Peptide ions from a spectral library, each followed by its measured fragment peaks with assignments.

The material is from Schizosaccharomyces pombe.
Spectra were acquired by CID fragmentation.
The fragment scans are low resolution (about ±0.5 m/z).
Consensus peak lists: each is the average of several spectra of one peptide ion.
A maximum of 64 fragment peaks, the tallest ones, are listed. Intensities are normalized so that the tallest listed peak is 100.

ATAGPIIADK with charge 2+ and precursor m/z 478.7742
-----
145.00=5 [a2]
147.00=4 [y1]
155.00=5 [b2-H2O]
173.00=14 [b2]
175.10=3
181.00=3
221.10=3
226.20=9 [b3-H2O]
262.10=5 [y2]
283.10=4 [b4-H2O]
287.10=3
301.20=8 [b4]
328.70=16 [y6(2+)]
333.20=16 [y3]
357.40=4
365.20=3
377.20=4
385.10=8
392.70=26 [y8(2+)]
393.20=8
410.40=5
422.50=5
426.50=10
428.20=4 [y4-H2O]
430.10=4
432.50=3
434.00=3
437.10=3
439.30=17
443.30=16 [y9(2+)]
444.00=6
446.30=10 [y4]
447.50=12
448.50=8
449.40=7
450.00=4
451.30=3
452.30=6
453.40=6
493.10=4
544.00=4
546.70=3
559.30=3 [y5]
581.20=3
606.30=6 [b7-H2O]
607.40=3
624.30=7 [b7]
631.10=3
656.40=39 [y6]
657.40=11 [y6 iso1]
677.40=3 [b8-H2O]
678.30=3
694.50=7
695.50=3
697.40=3
700.30=7
711.50=11
713.30=47 [y7]
714.50=15
784.40=100 [y8]
785.40=29 [y8 iso1]
810.20=5
895.40=10
896.40=4
-----
P(correct): 99%

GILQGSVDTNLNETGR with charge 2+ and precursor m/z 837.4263
-----
333.30=15 [y3]
462.30=12 [y4]
556.30=5 [b6]
576.30=36 [y5]
577.30=5 [y5 iso1]
620.40=7
637.40=23 [b7-H2O]
638.40=8
655.40=15 [b7]
678.50=8
687.00=23 [y13-H2O(2+)]
687.90=6
689.40=19 [y6]
695.90=28 [y13(2+)]
735.00=6
743.60=17 [y14-H2O(2+)]
744.60=5
752.50=47 [y14(2+)]
753.10=8
770.40=11 [b8]
785.50=6 [y7-H2O]
793.50=6
801.60=7
803.50=28 [y7]
804.40=7 [y7 iso1]
806.10=6
810.90=11
812.10=5
815.40=5
819.80=57
820.50=22
828.40=19 [prec-H2O(2+)]
828.80=9
853.40=5 [b9-H2O]
871.50=7 [b9]
904.50=33 [y8]
905.50=7 [y8 iso1]
967.60=5 [b10-H2O]
985.50=5 [b10]
1001.50=12 [y9-H2O]
1002.50=9
1019.50=100 [y9]
1020.50=24 [y9 iso1]
1080.50=8 [b11-H2O]
1081.60=8 [b11-NH3]
1098.50=14 [b11]
1099.60=5 [b11 iso1]
1118.50=28 [y10]
1119.60=8 [y10 iso1]
1205.60=19 [y11]
1206.50=5 [y11 iso1]
1212.50=8 [b12]
1244.50=9
1245.60=6
1262.50=52 [y12]
1263.70=14 [y12 iso1]
1323.70=7 [b13-H2O]
1324.60=7 [b13-NH3]
1341.60=14 [b13]
1342.60=6 [b13 iso1]
1373.70=5 [y13-NH3]
1424.60=5
1425.70=5
1442.60=7 [b14]
-----
P(correct): 99%

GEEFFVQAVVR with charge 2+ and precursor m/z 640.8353
-----
274.20=50 [y2]
316.20=11 [b3]
373.30=34 [y3]
444.30=62 [y4]
463.30=23 [b4]
539.00=9
547.80=19 [y9(2+)]
562.20=10
572.40=91 [y5]
581.00=10
582.30=14 [a5]
586.00=9
588.40=15
592.20=11 [b5-H2O]
595.30=13
597.40=10
599.10=11
599.90=13
604.70=21
605.80=59
608.30=12
609.10=13
610.20=46 [b5]
611.40=12
614.20=23
618.00=11
619.10=17
619.80=20
620.80=10
622.20=36
623.30=36
624.40=10
625.20=15
626.60=10
628.20=25
629.10=22
631.30=100
632.00=58 [prec-H2O(2+)]
671.40=82 [y6]
672.50=11 [y6 iso1]
691.40=13 [b6-H2O]
693.50=16
694.30=12
709.30=52 [b6]
749.80=15
750.50=12
760.00=16
762.20=10
787.10=11
814.40=20
818.50=82 [y7]
819.50=19 [y7 iso1]
820.50=10
837.30=38 [b7]
847.70=12
908.30=35 [b8]
965.60=48 [y8]
966.70=9 [y8 iso1]
989.60=10
1007.40=96 [b9]
1008.50=15 [b9 iso1]
1094.70=10 [y9]
1106.50=64 [b10]
1107.60=15 [b10 iso1]
-----
P(correct): 99%

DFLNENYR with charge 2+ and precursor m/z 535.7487
-----
172.10=2
175.20=6 [y1]
217.10=3
235.10=35 [a2]
263.00=38 [b2]
275.20=2
281.10=2
320.10=2
330.20=3
331.10=6
338.20=9 [y2]
348.10=2
358.20=4 [b3-H2O]
376.10=15 [b3]
396.10=2
404.70=19 [y6(2+)]
452.20=21 [y3]
456.70=10
457.70=5
473.20=2 [b4-NH3]
478.30=4 [y7(2+)]
483.90=3
490.30=7 [b4]
495.80=2
500.70=2
504.40=3
508.90=2
509.80=5
513.00=4
517.20=12
518.40=33
519.50=4
520.30=2
520.90=2
523.10=4
524.10=3
526.00=23
527.10=54 [prec-H2O(2+)]
527.90=2
581.30=26 [y4]
601.20=2 [b5-H2O]
602.30=5 [b5-NH3]
619.30=9 [b5]
620.30=2 [b5 iso1]
638.30=2
667.70=2
668.10=4
677.40=3 [y5-H2O]
678.20=5 [y5-NH3]
695.30=100 [y5]
696.30=6 [y5 iso1]
716.20=3 [b6-NH3]
733.30=3 [b6]
748.90=3
749.40=7
791.30=8 [y6-NH3]
808.30=78 [y6]
809.40=5 [y6 iso1]
879.30=5 [b7-NH3]
896.40=3 [b7]
912.30=5
913.50=2
965.50=2
966.40=5
-----
P(correct): 99%